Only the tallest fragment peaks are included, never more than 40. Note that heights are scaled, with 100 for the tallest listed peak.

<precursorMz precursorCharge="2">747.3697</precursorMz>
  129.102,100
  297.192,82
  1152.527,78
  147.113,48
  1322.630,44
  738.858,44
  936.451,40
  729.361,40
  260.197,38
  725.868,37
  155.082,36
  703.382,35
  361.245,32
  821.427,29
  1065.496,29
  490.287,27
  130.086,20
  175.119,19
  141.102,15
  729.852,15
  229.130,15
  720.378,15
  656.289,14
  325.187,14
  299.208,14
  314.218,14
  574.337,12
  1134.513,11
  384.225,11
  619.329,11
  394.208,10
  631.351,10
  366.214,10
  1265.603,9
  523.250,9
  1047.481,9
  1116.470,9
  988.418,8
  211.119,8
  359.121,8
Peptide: [Carbamyl]-KGLSEDTTEETLK, 0.99
Modified residues: carbamylation on the N-terminus | Precursor mass error: -0.6 ppm | From protein: Nucleolin (NCL, P19338) | Order not fixed by the main ion series: none
Peak labels:
mz,ion
129.102,y1-H2O
130.086,y1-NH3
147.113,y1
211.119,b2-H2O
229.130,b2
260.197,y2
314.218,a3
325.187,b3-NH3
361.245,y3
490.287,y4
619.329,y5
656.289,b6-NH3
720.378,y6
738.858,parent-NH3++
821.427,y7
936.451,y8
1047.481,y9-H2O
1065.496,y9
1116.470,b10-NH3
1134.513,y10-H2O
1152.527,y10
1265.603,y11
1322.630,y12

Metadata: Species of origin: Homo sapiens. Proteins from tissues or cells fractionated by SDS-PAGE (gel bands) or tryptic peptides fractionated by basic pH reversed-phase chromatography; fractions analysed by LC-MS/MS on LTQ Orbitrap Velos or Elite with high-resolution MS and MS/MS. Recorded for this sample: clinical group: histologically normal; time: adult; material: CD4+ T cells; extract: basic reversed-phase peptide fractionation; method: basic reversed-phase fractionation, LTQ Orbitrap Elite; fraction: 04. For these spectra the fragmentation method was HCD.